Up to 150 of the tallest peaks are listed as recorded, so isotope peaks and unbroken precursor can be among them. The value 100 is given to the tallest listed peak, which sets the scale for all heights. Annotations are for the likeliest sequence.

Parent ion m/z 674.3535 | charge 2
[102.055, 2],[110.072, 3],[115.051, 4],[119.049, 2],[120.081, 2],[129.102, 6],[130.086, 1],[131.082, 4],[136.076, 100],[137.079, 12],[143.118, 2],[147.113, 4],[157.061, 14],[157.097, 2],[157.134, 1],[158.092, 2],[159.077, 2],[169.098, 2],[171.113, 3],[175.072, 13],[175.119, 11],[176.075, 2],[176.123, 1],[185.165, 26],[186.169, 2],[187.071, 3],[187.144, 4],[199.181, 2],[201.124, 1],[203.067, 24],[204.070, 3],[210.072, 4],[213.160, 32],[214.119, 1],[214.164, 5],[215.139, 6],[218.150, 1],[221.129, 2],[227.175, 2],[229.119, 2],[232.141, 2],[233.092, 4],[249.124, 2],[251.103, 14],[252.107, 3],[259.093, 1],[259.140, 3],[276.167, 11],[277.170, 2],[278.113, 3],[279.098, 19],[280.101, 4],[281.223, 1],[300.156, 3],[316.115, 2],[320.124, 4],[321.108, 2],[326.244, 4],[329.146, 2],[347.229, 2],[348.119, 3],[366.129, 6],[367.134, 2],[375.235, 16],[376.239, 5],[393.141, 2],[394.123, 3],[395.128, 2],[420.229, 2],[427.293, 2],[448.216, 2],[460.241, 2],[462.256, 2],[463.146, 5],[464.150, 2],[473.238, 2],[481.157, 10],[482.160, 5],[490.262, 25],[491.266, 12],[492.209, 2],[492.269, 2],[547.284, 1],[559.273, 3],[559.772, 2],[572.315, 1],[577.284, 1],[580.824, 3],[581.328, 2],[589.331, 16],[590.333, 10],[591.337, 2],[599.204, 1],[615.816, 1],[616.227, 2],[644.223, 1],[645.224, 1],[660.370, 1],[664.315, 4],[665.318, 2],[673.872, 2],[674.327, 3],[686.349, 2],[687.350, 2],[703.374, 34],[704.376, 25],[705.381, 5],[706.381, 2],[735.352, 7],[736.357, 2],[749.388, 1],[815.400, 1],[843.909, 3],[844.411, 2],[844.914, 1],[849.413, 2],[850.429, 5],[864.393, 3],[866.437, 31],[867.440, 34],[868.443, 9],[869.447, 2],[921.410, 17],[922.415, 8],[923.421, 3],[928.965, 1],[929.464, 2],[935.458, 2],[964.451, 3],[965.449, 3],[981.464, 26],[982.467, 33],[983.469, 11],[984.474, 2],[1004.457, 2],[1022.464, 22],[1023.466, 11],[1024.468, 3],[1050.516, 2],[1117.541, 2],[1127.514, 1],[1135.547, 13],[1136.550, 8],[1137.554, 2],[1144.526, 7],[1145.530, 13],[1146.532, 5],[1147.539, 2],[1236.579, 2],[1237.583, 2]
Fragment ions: y(1) +K = 147.113; y(3) +TV = 347.229; y(4) +D = 462.256; y(5) +N(deam) = 577.284; y(6) +S = 664.315; y(7) +A = 735.352; y(8) +E = 864.393; y(9) +G = 921.410; y(10) +T = 1022.464; y(11) +L = 1135.547; b(2) +VL = 213.160; b(3) +L = 326.244; b(4) +T = 427.293; y(1)-H2O = 129.102; y(1)-NH3 = 130.086; y(5)-H2O = 559.273; y(10)-H2O = 1004.457; y(11)-H2O = 1117.541; y(12)-H2O(2+) = 615.816; a(2) = 185.165; Imm-E = 102.055; a(2)+i = 186.169; b(2)+i = 214.164; y(6)+i = 665.318; y(7)+i = 736.357; y(9)+i = 922.415; y(9)+2i = 923.421; y(10)+i = 1023.466; y(10)+2i = 1024.468; y(11)+i = 1136.550; y(11)+2i = 1137.554
Candidate peptides:
#1 VLLTGEASN(deam)DTVK 0.95
Calculated monoisotopic mass: 1346.6929 Da
Error: -0.4 ppm
Explained intensity: 21%
Bond coverage: 10 of 12
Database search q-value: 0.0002
Protein match: BON domain-containing protein (H16_A3577, Q0K5T6)
Position in protein: 102-114
Residues whose order the peaks leave open: V1-L2, T11-V12

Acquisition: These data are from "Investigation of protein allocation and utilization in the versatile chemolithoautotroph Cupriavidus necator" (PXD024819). Organism: Cupriavidus necator H16. Sample details: strain: H16 (DSM 428); genome: GCA_000009285.2; material: whole cells; setting: chemostat steady state; medium: minimal medium, ammonium limitation (fructose carbon source); dilution rate: 0.25 per hour. The enzyme used for digestion was trypsin. Fragmentation by HCD; spectra measured on Q Exactive HF.